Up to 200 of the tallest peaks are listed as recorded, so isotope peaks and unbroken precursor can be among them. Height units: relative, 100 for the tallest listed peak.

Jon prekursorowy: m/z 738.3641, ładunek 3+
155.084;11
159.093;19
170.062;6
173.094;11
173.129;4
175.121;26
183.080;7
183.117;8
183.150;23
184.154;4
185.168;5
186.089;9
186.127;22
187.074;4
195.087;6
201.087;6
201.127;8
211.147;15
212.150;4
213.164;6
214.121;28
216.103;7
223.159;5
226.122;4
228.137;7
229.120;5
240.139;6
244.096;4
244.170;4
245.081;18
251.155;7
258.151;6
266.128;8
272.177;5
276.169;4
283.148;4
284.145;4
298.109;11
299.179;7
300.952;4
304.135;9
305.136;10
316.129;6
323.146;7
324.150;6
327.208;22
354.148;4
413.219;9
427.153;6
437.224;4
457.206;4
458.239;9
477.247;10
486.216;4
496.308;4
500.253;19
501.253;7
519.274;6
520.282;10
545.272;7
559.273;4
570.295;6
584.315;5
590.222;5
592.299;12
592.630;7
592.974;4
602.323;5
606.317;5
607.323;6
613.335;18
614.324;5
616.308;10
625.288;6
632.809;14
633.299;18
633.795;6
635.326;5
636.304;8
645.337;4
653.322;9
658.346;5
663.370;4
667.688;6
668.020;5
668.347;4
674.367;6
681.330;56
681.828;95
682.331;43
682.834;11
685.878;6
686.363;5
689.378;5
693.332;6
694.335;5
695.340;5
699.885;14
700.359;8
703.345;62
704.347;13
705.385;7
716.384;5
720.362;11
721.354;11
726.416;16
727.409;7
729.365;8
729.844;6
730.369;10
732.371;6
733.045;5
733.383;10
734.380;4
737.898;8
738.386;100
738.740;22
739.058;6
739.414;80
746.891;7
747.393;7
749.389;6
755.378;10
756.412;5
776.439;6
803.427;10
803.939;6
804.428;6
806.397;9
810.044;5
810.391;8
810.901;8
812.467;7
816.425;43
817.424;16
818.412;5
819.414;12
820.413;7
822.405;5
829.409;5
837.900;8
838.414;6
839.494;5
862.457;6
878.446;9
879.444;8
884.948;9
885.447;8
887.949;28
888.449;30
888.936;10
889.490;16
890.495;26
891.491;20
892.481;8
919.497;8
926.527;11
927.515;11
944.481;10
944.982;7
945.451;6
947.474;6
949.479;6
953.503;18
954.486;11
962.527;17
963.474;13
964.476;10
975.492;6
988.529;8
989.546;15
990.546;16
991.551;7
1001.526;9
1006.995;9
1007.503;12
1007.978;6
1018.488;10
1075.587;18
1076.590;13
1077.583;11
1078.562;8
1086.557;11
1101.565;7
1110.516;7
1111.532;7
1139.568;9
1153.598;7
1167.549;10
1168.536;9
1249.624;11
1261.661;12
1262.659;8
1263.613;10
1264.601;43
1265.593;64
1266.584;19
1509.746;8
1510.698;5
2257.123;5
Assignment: EADEYLDKYC[+57.0215]SLLISHEK
Confidence: very likely, 90%
Runners-up: none close
Modifications: carbamidomethylation on C10; Calculated mass: 2212.0358 Da; Share of listed intensity explained: 11%; Cleavages seen: 15 of 17; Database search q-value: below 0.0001; From protein: Centromere protein F (CENPF, P49454); Protein positions: 2856-2873; Neutral mass: 2212.070 Da; Stretches of unproven order: H16-K18
Peak identities: a2 173.094 | b2-18 183.080 | b2 201.087 | y2-18 258.151 | b3-18 298.109 | y3 413.219 | b4-18 427.153 | y4 500.253 | y4+i 501.253 | b5-18 590.222 | y5 613.335 | y10-18^2 616.308 | y11^2 689.378 | y17^3 695.340 | y6 726.416 | y12^2 746.891 | y12^2+i 747.393 | y13^2 803.427 | y7 839.494 | y14^2 884.948 | y14^2+i 885.447 | y8 926.527 | y15^2 949.479 | y16^2 1006.995 | y16^2+i 1007.503 | y9 1086.557 | y10 1249.624

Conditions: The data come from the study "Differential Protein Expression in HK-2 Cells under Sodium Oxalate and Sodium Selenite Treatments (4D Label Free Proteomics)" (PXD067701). The sample was prepared from Homo sapiens. The peptides come from proteins digested with trypsin. Instrument: Q Exactive, HCD.